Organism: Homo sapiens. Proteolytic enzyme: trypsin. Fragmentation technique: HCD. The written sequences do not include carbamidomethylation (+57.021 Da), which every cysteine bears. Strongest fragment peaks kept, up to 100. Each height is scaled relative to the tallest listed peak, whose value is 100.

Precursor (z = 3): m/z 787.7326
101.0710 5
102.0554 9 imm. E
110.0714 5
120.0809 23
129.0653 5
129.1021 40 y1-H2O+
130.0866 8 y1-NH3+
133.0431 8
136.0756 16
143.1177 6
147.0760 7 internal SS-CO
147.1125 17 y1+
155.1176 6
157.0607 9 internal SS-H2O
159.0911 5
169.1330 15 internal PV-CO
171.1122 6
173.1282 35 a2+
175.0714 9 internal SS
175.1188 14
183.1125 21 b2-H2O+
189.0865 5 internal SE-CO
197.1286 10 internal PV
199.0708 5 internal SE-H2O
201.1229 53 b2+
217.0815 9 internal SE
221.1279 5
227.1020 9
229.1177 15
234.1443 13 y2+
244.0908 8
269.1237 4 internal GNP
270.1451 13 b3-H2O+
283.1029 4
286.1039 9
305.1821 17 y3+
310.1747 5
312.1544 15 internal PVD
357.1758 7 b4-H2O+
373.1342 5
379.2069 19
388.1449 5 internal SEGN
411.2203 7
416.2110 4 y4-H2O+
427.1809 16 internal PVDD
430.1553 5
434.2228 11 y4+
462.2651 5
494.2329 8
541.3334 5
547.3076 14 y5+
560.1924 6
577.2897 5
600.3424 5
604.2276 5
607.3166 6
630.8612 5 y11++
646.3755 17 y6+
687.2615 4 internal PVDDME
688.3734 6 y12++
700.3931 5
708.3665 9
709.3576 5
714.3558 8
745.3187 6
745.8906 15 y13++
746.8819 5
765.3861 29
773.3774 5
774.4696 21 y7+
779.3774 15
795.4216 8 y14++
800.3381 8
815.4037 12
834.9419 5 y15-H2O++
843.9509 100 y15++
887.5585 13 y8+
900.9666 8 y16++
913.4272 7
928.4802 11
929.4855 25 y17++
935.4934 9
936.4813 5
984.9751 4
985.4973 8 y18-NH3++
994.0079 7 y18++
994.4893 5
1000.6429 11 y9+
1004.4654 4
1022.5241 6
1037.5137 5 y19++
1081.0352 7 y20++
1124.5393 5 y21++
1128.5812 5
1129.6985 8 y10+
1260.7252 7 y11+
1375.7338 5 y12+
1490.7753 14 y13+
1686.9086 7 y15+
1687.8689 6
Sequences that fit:
#1 LSSSEGNPVDDMELIKVLEASK - 99%
Mods: none; Elemental formula: C100H169N25O38S; Share of listed intensity explained: 63%; Backbone bonds with an ion: 21 of 21; Protein's organism: Homo sapiens; Observed mass: 2360.176 Da